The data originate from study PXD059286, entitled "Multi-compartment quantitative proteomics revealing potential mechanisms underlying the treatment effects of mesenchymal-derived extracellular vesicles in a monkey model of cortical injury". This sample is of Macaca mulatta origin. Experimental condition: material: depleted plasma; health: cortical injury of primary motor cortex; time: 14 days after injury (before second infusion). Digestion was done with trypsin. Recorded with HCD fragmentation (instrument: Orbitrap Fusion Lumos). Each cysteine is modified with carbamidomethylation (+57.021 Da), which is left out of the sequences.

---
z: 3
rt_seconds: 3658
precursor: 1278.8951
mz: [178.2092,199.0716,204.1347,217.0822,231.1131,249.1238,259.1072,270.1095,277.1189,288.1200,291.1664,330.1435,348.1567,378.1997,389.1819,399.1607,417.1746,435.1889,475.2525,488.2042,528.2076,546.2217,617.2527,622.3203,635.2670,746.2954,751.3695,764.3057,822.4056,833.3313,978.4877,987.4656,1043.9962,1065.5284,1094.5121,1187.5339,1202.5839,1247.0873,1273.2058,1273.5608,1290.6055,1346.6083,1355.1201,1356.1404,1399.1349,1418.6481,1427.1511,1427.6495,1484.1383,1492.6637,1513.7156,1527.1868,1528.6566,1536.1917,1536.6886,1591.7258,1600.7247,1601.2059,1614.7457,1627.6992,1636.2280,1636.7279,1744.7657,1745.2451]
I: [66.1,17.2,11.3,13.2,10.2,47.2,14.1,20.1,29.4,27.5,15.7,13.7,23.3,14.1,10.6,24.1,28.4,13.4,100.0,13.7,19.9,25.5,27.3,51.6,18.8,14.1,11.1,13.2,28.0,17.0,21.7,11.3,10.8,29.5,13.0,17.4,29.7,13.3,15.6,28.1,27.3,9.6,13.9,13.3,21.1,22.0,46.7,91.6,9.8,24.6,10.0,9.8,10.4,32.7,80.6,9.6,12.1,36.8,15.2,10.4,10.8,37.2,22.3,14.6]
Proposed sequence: EFASEAESMGSESGTFTNTKETSSHHSGVAEFPSSGK
Probability: 0.99
Not ruled out: none
Modified residues: none
Molecular formula: C160H240N44O64S
Calculated monoisotopic mass: 3833.6599 Da
Error: +0.9 ppm
Share of listed intensity explained: 77%
Backbone bonds with an ion: 25 of 36
Ions assigned: 199.0716 is int(SE-H2O), 204.1347 is y2+, 217.0822 is int(SE), 249.1238 is a2+, 259.1072 is b2-H2O+, 270.1095 is int(ASE-H2O), 277.1189 is b2+, 288.1200 is int(ASE), 291.1664 is y3+, 330.1435 is b3-H2O+, 348.1567 is b3+, 378.1997 is y4+, 417.1746 is b4-H2O+, 435.1889 is b4+, 475.2525 is y5+, 546.2217 is b5-H2O+, 617.2527 is b6-H2O+, 622.3203 is y6+, 635.2670 is b6+, 746.2954 is b7-H2O+, 751.3695 is y7+, 764.3057 is b7+, 822.4056 is y8+, 833.3313 is b8-H2O+, 978.4877 is y10+, 1043.9962 is y20++, 1065.5284 is y11+, 1094.5121 is y21++, 1202.5839 is y12+, 1247.0873 is y24++, 1290.6055 is y25++, 1346.6083 is y26-NH3++, 1355.1201 is y26++, 1418.6481 is y28-NH3++, 1427.1511 is y28++, 1427.6495 is y28++ iso1, 1492.6637 is y29++, 1513.7156 is y15+, 1527.1868 is y30-H2O++, 1536.1917 is y30++, 1536.6886 is y30++ iso1, 1600.7247 is y31++, 1614.7457 is y16+, 1627.6992 is y32-NH3++, 1636.2280 is y32++, 1636.7279 is y32++ iso1